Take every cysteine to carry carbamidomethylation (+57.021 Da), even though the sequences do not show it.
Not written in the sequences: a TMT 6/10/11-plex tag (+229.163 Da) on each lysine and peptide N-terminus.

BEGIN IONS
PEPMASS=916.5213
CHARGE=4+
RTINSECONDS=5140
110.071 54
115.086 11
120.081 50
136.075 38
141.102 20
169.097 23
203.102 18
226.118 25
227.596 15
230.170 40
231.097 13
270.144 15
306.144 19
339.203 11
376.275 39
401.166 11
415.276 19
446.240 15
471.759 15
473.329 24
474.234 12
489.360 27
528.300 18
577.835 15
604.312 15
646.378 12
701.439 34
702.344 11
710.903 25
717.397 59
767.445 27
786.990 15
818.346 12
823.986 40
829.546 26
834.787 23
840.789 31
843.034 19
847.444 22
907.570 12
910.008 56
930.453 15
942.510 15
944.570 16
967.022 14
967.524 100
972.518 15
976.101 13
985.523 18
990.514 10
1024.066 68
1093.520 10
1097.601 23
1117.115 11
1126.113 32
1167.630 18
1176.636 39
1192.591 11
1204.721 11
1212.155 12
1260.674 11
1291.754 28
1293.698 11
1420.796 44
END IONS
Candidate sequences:
1. EASSLPQLVEMIADHQIETGLLKPDLK (confidence 90%)
Modifications: only the fixed ones; Elemental formula: C155[13C]12H279N36[15N]3O49S; Monoisotopic mass: 3662.0573 Da; Error: -0.3 ppm; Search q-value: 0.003; Source protein: Electrogenic sodium bicarbonate cotransporter 1 (Slc4a4, O88343); Residues: 175-201; Organism: Mus musculus; Precursor neutral mass: 3662.056 Da; Order not shown by the fragments: E1-S4, P6-Q7, L8-Q16, I17-K23, P24-D25
Labelled peaks: y(1) at 376.275 | y(2) at 489.360 | y(4) at 701.439 | y(11)^2 at 843.034 | b(4) at 604.312 | b(5) at 717.397 | b(7) at 942.510 | H immonium at 110.071 | intact tag at 230.170

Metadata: Sample from Mus musculus. The sample: strain: C57BL/6N; sex: male and female mixed in TMT set. The enzyme used for digestion was trypsin. Instrument used: Orbitrap Exploris 240. Fragmentation used: HCD.